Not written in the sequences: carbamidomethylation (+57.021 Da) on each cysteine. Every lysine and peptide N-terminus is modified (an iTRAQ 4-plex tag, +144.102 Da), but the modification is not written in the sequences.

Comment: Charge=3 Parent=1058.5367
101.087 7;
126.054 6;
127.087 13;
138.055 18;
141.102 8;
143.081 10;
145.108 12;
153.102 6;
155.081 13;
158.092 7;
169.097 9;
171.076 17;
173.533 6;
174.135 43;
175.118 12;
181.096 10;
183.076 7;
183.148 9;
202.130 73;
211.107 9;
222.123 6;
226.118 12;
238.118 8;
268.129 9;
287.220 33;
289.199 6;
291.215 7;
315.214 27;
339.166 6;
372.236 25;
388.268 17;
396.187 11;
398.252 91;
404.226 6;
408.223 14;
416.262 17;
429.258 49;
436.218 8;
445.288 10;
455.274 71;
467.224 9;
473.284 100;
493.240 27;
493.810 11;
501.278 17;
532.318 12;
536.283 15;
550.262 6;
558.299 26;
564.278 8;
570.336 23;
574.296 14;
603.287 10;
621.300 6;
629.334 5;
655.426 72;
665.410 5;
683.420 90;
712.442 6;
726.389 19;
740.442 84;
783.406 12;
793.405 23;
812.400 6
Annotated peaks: nothing assigned
Best hit: no confident match

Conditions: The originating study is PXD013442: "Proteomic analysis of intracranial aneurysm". The material is from Homo sapiens. Pooled tissue disrupted in liquid nitrogen, lysed in 0.5% SDS/100 mM TEAB, BCA assay; serum pooled and depleted with MARS-14 column; iTRAQ labelling; LC-MS/MS on LTQ Orbitrap. The sample: material: brain vessel tissue; groups in itraq mix: control and three intracranial aneurysm subgroups (pooled). The peptides result from digestion with trypsin. Acquired on LTQ Orbitrap with HCD.